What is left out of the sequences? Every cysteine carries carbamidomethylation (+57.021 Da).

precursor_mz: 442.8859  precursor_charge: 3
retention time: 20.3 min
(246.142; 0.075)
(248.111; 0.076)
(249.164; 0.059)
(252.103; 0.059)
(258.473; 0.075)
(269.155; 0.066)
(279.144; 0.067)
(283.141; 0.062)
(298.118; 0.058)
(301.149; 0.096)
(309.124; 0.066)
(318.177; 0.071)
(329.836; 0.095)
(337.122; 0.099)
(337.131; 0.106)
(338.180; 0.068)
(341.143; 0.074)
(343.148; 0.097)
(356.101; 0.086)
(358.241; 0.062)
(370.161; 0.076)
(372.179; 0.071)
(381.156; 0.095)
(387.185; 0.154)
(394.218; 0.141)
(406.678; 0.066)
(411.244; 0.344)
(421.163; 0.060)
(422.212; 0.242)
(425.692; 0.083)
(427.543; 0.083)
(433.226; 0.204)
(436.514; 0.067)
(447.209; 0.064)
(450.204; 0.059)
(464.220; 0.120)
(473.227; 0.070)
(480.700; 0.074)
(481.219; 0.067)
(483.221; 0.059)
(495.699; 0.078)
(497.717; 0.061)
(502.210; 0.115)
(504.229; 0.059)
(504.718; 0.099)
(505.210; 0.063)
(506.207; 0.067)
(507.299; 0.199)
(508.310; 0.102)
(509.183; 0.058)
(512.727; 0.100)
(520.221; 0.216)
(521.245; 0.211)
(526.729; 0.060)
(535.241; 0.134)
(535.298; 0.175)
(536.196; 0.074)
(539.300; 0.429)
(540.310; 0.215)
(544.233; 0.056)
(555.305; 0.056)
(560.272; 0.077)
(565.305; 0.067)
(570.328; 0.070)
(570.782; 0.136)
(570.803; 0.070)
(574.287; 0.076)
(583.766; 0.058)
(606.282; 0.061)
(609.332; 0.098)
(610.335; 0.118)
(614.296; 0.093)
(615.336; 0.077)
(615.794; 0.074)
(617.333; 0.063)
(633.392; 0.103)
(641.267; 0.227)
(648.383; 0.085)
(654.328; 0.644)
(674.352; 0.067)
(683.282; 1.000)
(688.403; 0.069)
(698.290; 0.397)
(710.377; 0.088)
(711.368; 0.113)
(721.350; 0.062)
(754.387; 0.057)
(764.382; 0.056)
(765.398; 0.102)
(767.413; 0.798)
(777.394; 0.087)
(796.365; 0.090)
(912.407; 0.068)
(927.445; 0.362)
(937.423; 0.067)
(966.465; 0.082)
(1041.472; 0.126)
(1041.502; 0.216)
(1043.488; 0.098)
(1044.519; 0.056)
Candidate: VSVNCLDQHVR - 99%
Mods: only the fixed ones
Calculated monoisotopic mass: 1325.6510 Da
Error: -11.4 ppm
Share of listed intensity explained: 30%
Backbone bonds with an ion: 8 of 10
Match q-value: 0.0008
Taxon: Homo sapiens
Observed mass: 1325.636 Da
Stretches of unproven order: H9-R11
Peak labels:
y3 411.24
y4 539.30
y5 654.33
y6 767.41
y7 927.45
y7^2 464.22
y8 1041.50
y8^2 521.25
y9^2 570.78
y10^2 614.30
y3-NH3 394.22
y8-NH3^2 512.73
internal SVN-H2O 283.14
internal SVN 301.15

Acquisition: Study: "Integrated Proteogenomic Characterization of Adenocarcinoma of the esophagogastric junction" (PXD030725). The sample material stems from Homo sapiens. Proteins were subjected to digestion with trypsin. Instrument: autoflex.